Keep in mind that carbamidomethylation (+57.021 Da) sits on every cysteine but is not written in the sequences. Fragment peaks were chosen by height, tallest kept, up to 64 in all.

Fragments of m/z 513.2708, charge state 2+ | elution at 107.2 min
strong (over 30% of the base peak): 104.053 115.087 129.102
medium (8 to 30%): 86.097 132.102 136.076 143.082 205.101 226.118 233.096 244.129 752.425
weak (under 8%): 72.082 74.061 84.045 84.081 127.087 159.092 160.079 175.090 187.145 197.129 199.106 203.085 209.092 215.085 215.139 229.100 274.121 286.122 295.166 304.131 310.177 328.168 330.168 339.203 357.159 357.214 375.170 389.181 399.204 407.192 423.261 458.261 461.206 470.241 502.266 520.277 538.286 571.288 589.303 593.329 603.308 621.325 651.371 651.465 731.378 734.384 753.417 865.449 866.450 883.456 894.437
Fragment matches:
74.061	imm(T)
84.081	imm(K-NH3)
86.097	imm(L/I)
104.053	imm(M)
115.087	a2+
132.102	y1+
136.076	imm(Y)
143.082	b2+
175.090	internal-AM-CO
187.145	internal-TL-CO
197.129	internal-TL-H2O
203.085	internal-AM
205.101	internal-MT-CO
215.085	internal-MT-H2O
215.139	internal-TL
233.096	internal-MT
244.129	internal-DK
274.121	b3+
286.122	internal-AMT-H2O
295.166	y2+
304.131	internal-AMT
330.168	internal-TLD
357.159	b4-H2O+
357.214	internal-LDK
375.170	b4+
407.192	internal-DKY
423.261	y3+
458.261	internal-TLDK
461.206	internal-MTLD
470.241	b5-H2O+
520.277	y4-H2O+
538.286	y4+
651.371	y5+
731.378	b7+
752.425	y6+
865.449	y7-H2O+
866.450	a8+
883.456	y7+
894.437	b8+
Peptide: AAMTLDKYL
ID confidence: 0.99
Modifications: none
Elemental formula: C46H76N10O14S
Intensity explained: 80%
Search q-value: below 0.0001
From protein: Uncharacterized protein (LtaPh_1015100, A0A640KAA9)
Residues: 237-245
Precursor neutral mass: 1024.527 Da
Order not shown by the fragments: none

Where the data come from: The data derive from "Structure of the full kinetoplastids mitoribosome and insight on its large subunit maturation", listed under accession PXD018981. Organisms in this study: Leishmania tarentolae and Trypanosoma cruzi cruzi. Digestion protease: trypsin. Spectra were acquired on Q Exactive.